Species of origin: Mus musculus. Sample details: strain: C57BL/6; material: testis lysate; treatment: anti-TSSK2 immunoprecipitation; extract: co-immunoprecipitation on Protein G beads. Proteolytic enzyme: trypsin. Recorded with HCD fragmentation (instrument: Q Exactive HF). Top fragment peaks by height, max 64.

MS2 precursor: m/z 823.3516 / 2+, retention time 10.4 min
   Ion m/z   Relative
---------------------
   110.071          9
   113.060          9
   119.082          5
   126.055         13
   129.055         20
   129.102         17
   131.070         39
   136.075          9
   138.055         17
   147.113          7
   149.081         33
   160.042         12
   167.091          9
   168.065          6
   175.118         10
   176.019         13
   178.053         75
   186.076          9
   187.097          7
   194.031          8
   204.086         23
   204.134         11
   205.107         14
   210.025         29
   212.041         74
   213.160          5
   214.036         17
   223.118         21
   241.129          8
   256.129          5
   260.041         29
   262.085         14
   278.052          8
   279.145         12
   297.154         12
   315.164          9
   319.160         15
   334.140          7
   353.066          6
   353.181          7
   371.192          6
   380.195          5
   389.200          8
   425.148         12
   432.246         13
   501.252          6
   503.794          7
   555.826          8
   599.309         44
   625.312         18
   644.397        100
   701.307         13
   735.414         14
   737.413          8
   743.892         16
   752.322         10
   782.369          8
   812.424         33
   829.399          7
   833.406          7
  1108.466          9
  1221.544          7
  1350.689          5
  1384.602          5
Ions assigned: {"147.113": "y1", "833.406": "y7", "1108.466": "y9", "1221.544": "y10", "1384.602": "y11", "262.085": "b2", "425.148": "b3", "129.102": "y1-H2O", "136.075": "imm(Y)"}
Leading candidate: TC(+57.02)YIC(+57.02)DEQGRESK (confidence 90%)
PTMs: carbamidomethylation on C2 and carbamidomethylation on C5; Molecular formula: C65H104N20O26S2; Mass error: +0.9 ppm; Intensity explained: 9%; From protein: Protein AF-10 (Mllt10, O54826); Residues: 136-148; Species: Mus musculus; Observed mass: 1644.689 Da; Residues the ladder does not order: T1-C2, C5-D6, E7-S12